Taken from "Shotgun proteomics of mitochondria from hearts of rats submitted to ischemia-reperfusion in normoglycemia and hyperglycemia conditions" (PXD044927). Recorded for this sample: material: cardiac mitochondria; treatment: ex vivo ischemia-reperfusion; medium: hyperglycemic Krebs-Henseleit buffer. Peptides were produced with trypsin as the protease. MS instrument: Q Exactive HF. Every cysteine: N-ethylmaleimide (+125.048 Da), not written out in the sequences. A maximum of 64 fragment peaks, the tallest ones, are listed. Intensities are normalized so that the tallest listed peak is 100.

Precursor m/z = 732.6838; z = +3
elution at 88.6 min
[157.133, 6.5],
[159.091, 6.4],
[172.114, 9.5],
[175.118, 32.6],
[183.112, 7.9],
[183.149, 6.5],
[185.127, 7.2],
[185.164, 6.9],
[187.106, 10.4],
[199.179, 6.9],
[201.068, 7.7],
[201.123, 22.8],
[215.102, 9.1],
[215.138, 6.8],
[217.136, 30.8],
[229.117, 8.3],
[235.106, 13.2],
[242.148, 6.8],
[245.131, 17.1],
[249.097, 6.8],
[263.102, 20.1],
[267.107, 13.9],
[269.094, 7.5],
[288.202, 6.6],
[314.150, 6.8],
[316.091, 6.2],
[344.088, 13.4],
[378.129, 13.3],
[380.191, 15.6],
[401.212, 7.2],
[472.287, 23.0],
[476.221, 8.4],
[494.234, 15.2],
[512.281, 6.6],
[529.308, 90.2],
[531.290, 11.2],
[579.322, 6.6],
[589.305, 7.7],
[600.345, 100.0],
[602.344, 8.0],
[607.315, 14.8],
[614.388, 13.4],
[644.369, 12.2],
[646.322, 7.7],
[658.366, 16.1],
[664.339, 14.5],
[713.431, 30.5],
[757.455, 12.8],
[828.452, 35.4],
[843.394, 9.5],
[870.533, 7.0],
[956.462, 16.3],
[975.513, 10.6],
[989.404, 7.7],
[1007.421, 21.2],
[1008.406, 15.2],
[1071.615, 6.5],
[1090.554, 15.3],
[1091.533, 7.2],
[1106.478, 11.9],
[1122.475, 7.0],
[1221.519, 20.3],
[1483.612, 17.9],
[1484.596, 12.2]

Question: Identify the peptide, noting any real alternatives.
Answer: EHINLGCDVDFDIAGPSIR
Est. probability: 99%
Competing matches: none

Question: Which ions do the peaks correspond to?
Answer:
* 157.133 = IA-CO internal
* 175.118 = y(1)
* 183.112 = SI-H2O internal
* 185.127 = IA internal
* 187.106 = DV-CO internal
* 201.123 = SI internal
* 215.102 = DV internal
* 229.117 = DI internal
* 235.106 = DF-CO internal
* 242.148 = IAG internal
* 249.097 = b(2)-H2O
* 263.102 = DF internal
* 267.107 = b(2)
* 288.202 = y(2)
* 344.088 = CD internal
* 378.129 = DFD internal
* 380.191 = b(3)
* 472.287 = y(4)
* 476.221 = b(4)-H2O
* 494.234 = b(4)
* 512.281 = y(5)-NH3
* 529.308 = y(5)
* 579.322 = a(5)
* 589.305 = b(5)-H2O
* 600.345 = y(6)
* 607.315 = b(5)
* 646.322 = b(6)-H2O
* 664.339 = b(6)
* 713.431 = y(7)
* 828.452 = y(8)
* 843.394 = y(15)-NH3²⁺
* 956.462 = y(17)-H2O²⁺
* 975.513 = y(9)
* 989.404 = b(8)-H2O
* 1007.421 = b(8)
* 1090.554 = y(10)
* 1106.478 = b(9)
* 1221.519 = b(10)
* 1483.612 = b(12)

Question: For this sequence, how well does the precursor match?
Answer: The m/z calculates to 732.6845, so the error is -1.0 ppm.

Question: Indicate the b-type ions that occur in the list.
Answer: b2, b3, b4, b5, b6, b8, b9, b10 and b12.

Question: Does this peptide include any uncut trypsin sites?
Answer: No, none.

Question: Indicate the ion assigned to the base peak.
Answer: The ion at m/z 600.345 is y(6), corresponding to the last 6 residues (AGPSIR), charge 1+.